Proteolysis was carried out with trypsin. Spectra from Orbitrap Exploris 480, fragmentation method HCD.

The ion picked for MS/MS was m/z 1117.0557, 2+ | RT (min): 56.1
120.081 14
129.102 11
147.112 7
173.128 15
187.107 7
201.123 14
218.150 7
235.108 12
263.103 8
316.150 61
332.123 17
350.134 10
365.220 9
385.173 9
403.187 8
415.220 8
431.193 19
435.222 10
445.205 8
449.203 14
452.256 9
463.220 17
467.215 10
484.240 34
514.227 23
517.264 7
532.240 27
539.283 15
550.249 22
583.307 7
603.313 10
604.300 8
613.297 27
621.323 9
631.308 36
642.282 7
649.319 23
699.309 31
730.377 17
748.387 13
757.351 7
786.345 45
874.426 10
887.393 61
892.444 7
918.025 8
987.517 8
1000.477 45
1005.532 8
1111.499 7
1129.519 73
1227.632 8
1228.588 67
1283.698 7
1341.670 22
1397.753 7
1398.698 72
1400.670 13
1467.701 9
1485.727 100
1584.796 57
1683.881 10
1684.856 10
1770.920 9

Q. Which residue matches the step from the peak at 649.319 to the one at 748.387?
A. Gap of 99.068 observed, consistent with residue mass 99.068 for valine (V).

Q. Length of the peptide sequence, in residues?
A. Residues: 22.

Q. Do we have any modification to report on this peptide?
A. No, none to report.

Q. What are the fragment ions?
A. immonium F (120.081) | y1-H2O (129.102) | y1 (147.112) | a2 (173.128) | int. SV (187.107) | b2 (201.123) | y2 (218.150) | int. FS (235.108) | int. DF (263.103) | b3 (316.150) | int. DFS-H2O (332.123) | int. DFS (350.134) | y3 (365.220) | y4-NH3 (435.222) | b4-H2O (445.205) | int. DFSV (449.203) | b4 (463.220) | b5-H2O (532.240) | y5 (539.283) | b5 (550.249) | a6 (621.323) | b6-H2O (631.308) | b6 (649.319) | y7 (699.309) | b7-H2O (730.377) | b7 (748.387) | y8 (786.345) | b9-H2O (874.426) | y9 (887.393) | b9 (892.444) | b10-H2O (987.517) | y10 (1000.477) | b10 (1005.532) | y11-H2O (1111.499) | y11 (1129.519) | y12 (1228.588) | y13 (1341.670) | y14 (1398.698) | y15 (1485.727) | y16 (1584.796)

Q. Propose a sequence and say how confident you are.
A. SLDFSVVSGLVELTSGCSSFAK (99%)

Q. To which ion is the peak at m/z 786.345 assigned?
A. At m/z 786.345 the ion is y8, which denotes the last 8 residues (SGCSSFAK), charge 1+.

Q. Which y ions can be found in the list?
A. y1, y2, y3, y5, y7, y8, y9, y10, y11, y12, y13, y14, y15 and y16.